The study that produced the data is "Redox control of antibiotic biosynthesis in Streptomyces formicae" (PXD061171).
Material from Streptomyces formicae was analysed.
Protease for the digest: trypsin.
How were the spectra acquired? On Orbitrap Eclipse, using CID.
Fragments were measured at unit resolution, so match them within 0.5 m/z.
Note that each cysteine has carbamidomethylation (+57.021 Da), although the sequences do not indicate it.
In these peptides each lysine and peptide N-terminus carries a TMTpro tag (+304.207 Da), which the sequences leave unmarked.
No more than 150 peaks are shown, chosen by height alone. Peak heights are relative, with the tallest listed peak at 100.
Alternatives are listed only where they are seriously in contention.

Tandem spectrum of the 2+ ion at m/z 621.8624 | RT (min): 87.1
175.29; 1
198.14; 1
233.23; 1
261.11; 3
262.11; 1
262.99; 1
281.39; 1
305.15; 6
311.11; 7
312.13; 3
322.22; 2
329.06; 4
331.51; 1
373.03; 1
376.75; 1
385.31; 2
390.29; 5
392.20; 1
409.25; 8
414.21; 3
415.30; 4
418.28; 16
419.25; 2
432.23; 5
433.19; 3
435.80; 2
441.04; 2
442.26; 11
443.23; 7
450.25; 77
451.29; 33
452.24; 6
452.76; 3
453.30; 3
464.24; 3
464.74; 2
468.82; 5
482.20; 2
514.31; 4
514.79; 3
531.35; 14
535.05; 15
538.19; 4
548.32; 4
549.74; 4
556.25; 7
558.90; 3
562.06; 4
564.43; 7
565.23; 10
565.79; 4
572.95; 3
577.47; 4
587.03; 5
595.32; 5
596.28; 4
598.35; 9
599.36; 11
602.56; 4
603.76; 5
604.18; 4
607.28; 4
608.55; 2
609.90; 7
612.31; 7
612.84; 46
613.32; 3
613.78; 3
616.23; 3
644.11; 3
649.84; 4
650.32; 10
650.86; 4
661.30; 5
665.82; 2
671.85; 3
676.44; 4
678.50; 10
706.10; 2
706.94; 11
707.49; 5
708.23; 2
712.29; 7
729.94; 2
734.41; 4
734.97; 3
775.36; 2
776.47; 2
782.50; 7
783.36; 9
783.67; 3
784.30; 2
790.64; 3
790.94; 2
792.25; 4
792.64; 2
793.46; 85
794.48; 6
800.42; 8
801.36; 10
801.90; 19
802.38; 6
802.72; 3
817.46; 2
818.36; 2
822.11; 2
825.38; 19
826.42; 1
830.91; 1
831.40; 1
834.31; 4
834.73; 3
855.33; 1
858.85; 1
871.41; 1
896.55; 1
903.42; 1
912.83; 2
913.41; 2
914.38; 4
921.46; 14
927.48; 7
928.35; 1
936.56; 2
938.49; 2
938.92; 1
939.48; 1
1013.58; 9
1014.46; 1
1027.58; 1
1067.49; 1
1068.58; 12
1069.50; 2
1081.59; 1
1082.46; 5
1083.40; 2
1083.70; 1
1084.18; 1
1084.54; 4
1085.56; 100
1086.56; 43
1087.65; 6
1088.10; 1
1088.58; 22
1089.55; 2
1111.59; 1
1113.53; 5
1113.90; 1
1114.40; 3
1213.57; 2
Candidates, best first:
  LLFDQFR (99%)
Mods: only the fixed ones
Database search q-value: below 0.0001
From protein: Putative DNA-binding protein (KY5_1255, A0A291Q431)
Residues: 142-148
Species: Streptomyces formicae
Neutral mass: 1241.710 Da
Order not fixed by the main ion series: none
Fragment annotation:
305.15 → y2-17
390.29 → a1
418.28 → b1
419.25 → b1 M+1
432.23 → y3-18
450.25 → y3
531.35 → b2
565.23 → y4
612.84 → parent-18^2+
650.32 → a3
678.50 → b3
712.29 → y5
793.46 → b4
794.48 → b4 M+1
825.38 → y6
826.42 → y6 M+1
921.46 → b5
1068.58 → b6
1069.50 → b6 M+1